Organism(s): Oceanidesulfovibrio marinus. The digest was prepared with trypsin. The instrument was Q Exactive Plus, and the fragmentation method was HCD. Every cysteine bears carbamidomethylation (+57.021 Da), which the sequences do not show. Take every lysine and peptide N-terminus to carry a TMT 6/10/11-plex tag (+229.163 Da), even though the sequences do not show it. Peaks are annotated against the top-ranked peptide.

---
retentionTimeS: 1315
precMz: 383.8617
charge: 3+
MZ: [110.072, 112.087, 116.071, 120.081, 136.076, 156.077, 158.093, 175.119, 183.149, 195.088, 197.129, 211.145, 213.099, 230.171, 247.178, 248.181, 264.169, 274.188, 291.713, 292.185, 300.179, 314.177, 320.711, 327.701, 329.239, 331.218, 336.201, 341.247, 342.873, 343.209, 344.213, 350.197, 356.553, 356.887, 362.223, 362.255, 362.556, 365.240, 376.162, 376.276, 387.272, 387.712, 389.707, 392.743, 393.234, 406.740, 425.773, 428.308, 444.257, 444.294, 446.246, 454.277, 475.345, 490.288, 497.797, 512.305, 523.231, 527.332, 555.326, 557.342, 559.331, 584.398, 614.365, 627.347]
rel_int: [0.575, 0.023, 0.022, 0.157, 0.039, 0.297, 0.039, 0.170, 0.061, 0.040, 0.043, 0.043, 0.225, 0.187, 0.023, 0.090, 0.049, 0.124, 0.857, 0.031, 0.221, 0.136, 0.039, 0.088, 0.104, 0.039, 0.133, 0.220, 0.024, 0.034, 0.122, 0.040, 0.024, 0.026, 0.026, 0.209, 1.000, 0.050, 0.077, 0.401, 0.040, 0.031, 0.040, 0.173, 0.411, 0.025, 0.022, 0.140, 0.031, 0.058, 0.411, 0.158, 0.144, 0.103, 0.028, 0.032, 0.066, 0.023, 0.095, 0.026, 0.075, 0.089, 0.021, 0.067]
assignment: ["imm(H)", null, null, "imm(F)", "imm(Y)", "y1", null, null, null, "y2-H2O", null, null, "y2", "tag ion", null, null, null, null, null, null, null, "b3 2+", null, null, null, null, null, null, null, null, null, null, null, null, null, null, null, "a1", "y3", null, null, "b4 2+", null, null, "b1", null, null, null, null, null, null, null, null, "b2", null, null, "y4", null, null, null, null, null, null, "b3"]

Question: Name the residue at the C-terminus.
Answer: H, histidine.

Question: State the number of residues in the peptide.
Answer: Length: 7 residues.

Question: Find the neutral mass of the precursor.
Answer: Mass (neutral) 1148.563 Da, computed as (m/z − 1.00728) × 3.

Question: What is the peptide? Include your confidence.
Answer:
* YPHFYGH	99%

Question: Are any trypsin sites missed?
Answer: Missed sites: 0.

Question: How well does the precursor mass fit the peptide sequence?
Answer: Since the calculated m/z is 383.8608, the error works out to +2.3 ppm.

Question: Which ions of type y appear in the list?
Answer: y1, y2, y3 and y4.

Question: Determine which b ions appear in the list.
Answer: b1, b2, b3 and b4.